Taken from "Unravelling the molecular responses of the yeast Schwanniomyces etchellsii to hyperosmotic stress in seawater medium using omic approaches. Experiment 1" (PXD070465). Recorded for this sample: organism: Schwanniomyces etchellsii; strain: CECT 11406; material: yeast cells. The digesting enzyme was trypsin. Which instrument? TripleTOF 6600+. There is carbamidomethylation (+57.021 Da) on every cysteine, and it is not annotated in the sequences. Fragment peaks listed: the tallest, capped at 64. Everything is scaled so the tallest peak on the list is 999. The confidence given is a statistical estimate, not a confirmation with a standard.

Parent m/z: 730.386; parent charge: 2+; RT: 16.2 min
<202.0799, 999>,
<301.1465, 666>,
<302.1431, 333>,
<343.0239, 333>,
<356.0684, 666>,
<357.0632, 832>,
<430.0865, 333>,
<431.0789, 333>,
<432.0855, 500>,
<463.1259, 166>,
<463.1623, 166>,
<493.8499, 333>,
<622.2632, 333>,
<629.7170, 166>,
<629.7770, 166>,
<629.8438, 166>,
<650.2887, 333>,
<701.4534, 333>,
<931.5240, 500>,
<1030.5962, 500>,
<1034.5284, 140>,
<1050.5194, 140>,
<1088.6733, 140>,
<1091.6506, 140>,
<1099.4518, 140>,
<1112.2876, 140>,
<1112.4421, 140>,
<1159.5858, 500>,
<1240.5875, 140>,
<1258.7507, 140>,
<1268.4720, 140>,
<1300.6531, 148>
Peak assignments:
701.4534  y6
931.5240  y8 +DD
1030.5962  y9 +V
629.8438  y11++ +VE
202.0799  b2 +SN
301.1465  b3 +V
Proposed peptide: SNVEVDDLEAIKK - good
Modifications: none
Molecular formula: C62H106N16O24
Monoisotopic mass: 1458.7566 Da
Share of listed intensity explained: 31%
Neutral mass: 1458.757 Da